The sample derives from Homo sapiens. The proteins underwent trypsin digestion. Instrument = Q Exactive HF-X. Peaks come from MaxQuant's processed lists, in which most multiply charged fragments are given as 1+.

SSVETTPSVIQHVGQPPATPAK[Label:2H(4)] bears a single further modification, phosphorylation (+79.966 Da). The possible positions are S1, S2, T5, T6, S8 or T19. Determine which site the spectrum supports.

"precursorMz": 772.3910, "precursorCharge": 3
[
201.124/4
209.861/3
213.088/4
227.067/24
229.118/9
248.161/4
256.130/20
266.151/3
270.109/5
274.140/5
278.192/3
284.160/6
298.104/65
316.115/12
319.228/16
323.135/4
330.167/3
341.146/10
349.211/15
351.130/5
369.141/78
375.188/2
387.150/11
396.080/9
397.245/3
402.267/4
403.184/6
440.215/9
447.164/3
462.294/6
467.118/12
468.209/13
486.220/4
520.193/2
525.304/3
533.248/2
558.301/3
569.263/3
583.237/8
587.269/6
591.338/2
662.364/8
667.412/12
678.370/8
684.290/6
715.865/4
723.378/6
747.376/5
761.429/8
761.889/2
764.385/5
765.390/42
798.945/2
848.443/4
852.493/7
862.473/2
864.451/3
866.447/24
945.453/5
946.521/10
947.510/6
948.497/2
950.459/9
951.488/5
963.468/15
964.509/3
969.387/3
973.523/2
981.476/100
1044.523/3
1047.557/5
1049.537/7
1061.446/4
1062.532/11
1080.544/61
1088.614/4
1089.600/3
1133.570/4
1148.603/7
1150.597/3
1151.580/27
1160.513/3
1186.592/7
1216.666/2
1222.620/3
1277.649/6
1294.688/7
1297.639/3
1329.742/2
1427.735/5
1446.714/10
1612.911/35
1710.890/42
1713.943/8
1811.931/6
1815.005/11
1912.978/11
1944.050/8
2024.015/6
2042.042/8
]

The modification is placed on T19, which gives SSVETTPSVIQHVGQPPAT[Phospho]PAK[Label:2H(4)]. A modification at T19 accounts for y7 at 765.390, y9 at 950.459 and y10 at 1049.537, whereas one at S8 does not. T19 accounts for y7 at 765.390, y9 at 950.459 and y16 at 1710.890, which T6 cannot do. The ions y7 at 765.390, y9 at 950.459 and y16 at 1710.890 fit T19 and not T5.

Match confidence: very strong, 99%
Annotation:
y7: 765.390
y16: 1710.890
y16-H3PO4: 1612.911
b3-H2O: 256.130
y3: 319.228
y7-H3PO4: 667.412
y18-H3PO4: 1815.005
y20-NH3(2+): 1062.532
y18: 1912.978
y9: 950.459
y19-H3PO4: 1944.050
y17-H3PO4: 1713.943
internal PSVIQH: 662.364
y19: 2042.042
y10: 1049.537
y9-H3PO4: 852.493
y11: 1186.592
y17: 1811.931
b4: 403.184
y19-H2O: 2024.015
b6-H2O: 587.269
internal PSV: 284.160
y13: 1427.735
y7-H2O: 747.376
b3: 274.140
b5-H2O: 486.220
y4-H3PO4: 402.267
y11-H3PO4: 1088.614
internal PPA: 266.151
internal VET: 330.167
internal PSVI: 397.245
b17-NH3(2+): 864.451
internal PPAT[Phospho]: 447.164
y12-NH3: 1297.639
internal PSVIQ: 525.304
y18-NH3(2+): 948.497
y12-H3PO4: 1216.666
y13-H3PO4: 1329.742
a4: 375.188